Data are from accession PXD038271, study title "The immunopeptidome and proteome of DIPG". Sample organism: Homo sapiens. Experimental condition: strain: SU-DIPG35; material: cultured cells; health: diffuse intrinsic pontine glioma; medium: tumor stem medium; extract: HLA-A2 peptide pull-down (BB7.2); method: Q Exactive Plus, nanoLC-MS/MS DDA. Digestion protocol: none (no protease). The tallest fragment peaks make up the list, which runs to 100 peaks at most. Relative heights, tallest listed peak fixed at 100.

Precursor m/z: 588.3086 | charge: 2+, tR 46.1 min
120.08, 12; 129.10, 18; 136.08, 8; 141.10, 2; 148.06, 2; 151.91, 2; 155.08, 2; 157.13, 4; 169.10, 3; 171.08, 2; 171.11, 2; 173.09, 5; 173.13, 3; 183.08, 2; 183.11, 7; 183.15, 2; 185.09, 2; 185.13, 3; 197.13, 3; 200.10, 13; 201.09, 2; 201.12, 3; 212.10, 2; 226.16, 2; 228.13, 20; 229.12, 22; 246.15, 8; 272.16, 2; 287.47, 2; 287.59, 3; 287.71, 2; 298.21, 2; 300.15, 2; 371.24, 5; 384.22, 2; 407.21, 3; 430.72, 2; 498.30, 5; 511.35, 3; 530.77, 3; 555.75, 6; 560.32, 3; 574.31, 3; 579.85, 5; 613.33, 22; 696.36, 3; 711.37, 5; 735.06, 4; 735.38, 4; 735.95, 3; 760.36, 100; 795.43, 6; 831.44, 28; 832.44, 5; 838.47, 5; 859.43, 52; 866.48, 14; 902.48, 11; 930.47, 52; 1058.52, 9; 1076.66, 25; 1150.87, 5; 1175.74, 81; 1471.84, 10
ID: RLIDDM(+15.99)VAQV
Confidence: almost certain
PTMs: oxidation on M6
Chemical formula: C49H86N14O17S
Monoisotopic mass: 1174.6016 Da
Mass error: +0.9 ppm
Share of listed intensity explained: 57%
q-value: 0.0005
Source protein: Isocitrate dehydrogenase [NADP], mitochondrial (IDH2, P48735)
Measured neutral mass: 1174.603 Da
Residues whose order the peaks leave open: R1-D4
Ion assignments: 171.11 internal-VA, 200.10 internal-AQ, 228.13 y2-18, 229.12 y2-17, 246.15 y2, 300.15 y3-17, 498.30 b4, 613.33 b5, 696.36 b6-64, 760.36 b6, 795.43 b7-64, 831.44 a7, 859.43 b7, 866.48 b8-64, 902.48 a8, 930.47 b8, 1058.52 b9